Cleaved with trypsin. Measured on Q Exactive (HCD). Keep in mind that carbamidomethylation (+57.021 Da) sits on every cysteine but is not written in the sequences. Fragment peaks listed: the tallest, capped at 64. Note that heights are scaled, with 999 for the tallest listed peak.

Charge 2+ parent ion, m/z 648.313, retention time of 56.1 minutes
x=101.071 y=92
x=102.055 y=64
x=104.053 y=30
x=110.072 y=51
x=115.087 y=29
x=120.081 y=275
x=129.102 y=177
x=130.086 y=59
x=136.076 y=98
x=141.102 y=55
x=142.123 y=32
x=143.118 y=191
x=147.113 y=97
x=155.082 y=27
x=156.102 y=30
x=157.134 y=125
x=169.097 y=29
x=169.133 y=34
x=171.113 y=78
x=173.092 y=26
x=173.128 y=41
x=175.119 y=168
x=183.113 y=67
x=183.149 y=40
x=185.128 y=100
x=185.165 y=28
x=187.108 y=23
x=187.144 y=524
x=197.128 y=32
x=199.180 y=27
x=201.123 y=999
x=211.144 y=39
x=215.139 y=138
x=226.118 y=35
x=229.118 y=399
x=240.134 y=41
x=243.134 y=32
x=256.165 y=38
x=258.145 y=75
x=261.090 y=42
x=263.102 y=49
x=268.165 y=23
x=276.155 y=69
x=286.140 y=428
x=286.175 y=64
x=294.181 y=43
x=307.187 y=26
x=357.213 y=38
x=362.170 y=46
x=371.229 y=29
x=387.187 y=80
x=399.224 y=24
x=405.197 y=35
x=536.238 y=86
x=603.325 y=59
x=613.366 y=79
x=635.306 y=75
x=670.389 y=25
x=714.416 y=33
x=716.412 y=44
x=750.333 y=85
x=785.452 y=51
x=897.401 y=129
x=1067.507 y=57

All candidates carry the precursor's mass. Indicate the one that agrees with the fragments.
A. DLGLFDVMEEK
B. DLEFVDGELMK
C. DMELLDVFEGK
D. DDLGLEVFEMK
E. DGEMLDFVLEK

The answer is A.

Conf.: confident
Ion assignments: 147.11 y1+, 276.16 y2+, 405.20 y3+, 536.24 y4+, 635.31 y5+, 750.33 y6+, 897.40 y7+, 1067.51 y9+, 229.12 b2+, 286.14 b3+, 399.22 b4+, 129.10 y1-H2O+, 130.09 y1-NH3+, 387.19 y3-H2O+, 201.12 a2+, 258.15 a3+, 371.23 a4+, 143.12 internal-LG-CO, 171.11 internal-LG, 261.09 internal-ME, 263.10 internal-FD, 362.17 internal-FDV, 102.06 imm. E, 104.05 imm. M, 120.08 imm. F